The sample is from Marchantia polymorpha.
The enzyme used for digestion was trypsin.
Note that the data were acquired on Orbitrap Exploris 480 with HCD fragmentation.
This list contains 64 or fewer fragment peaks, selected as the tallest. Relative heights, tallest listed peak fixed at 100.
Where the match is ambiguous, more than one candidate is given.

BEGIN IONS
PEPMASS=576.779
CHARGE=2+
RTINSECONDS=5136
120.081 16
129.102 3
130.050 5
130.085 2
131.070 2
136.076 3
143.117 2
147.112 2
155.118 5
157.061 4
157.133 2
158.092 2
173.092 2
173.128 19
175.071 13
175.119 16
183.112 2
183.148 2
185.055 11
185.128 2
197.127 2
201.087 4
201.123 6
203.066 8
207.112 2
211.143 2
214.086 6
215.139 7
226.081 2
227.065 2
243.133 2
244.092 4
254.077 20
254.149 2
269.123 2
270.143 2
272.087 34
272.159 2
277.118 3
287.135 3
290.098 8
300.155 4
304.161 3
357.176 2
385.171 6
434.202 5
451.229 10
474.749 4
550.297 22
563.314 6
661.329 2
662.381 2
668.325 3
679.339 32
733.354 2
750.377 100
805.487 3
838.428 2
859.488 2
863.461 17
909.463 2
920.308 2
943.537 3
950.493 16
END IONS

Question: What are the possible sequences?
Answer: DSSIAEVFER (prob. 0.99)

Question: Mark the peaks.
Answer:
- y6, 750.377
- b3-H2O, 272.087
- y5, 679.339
- y4, 550.297
- int. SI-CO, 173.128
- y7, 863.461
- y8, 950.493
- y1, 175.119
- imm. F, 120.081
- a2, 175.071
- b2-H2O, 185.055
- y3, 451.229
- b2, 203.066
- b3, 290.098
- int. SI, 201.123
- b4-H2O, 385.171
- y3-NH3, 434.202
- int. AEV, 300.155
- int. AE, 201.087
- y2, 304.161
- y2-NH3, 287.135
- int. FE, 277.118
- int. AE-CO, 173.092
- y6-NH3, 733.354
- int. SIA-H2O, 254.149
- int. IA-CO, 157.133
- y5-H2O, 661.329
- int. IA, 185.128
- int. SIA, 272.159
- y1-NH3, 158.092
- int. SI-H2O, 183.112

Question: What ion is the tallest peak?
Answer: It is y6 at m/z 750.377: the last 6 residues (AEVFER), charge 1+.